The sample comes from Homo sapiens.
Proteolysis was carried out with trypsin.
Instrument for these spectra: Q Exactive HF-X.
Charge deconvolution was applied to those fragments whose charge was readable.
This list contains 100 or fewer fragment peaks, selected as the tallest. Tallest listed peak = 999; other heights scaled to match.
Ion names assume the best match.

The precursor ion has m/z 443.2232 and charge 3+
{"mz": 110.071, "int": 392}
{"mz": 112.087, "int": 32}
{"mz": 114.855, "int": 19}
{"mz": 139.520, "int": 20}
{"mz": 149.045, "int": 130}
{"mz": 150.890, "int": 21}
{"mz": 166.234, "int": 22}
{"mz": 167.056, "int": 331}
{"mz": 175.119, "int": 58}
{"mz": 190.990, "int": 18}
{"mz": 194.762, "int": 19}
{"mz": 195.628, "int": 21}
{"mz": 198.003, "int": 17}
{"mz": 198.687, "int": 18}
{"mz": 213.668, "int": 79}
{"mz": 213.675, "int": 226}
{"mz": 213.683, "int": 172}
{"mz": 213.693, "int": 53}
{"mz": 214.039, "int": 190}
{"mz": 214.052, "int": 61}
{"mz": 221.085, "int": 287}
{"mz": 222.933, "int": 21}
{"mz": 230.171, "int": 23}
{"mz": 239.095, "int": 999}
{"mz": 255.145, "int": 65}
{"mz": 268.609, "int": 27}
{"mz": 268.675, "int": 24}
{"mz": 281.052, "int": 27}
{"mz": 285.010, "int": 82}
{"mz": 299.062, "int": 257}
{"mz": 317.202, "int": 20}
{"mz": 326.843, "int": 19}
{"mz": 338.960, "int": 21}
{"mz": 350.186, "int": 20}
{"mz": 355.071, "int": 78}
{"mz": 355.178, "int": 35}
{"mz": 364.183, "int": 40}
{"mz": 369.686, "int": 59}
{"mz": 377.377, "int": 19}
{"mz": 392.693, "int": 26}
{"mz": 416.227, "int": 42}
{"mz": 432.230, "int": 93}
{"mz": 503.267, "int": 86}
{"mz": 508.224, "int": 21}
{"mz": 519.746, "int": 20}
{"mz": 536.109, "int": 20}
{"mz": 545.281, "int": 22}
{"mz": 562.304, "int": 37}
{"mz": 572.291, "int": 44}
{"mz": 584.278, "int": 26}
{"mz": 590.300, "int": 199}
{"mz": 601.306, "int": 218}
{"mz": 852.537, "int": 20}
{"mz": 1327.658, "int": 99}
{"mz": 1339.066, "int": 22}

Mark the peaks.
  110.07 H immonium
  112.09 R-NH3 immonium
  175.12 y1
  230.17 whole tag
  255.15 y2-NH3
  317.20 b1
  355.18 b5-H2O^2+
  364.18 b5^2+
  369.69 y7^2+
  392.69 b6^2+
  416.23 y4
  432.23 b2
  503.27 b3
  519.75 b9-H2O^2+
  562.30 a4
  572.29 b4-H2O
  584.28 y6-NH3
  590.30 b4
  601.31 y6
  1327.66 precursor

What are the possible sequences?
(tmt)-SDASHGQSGPR (firm)

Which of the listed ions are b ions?
b1, b2, b3, b4, b5 and b6.

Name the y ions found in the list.
y1, y4, y6 and y7.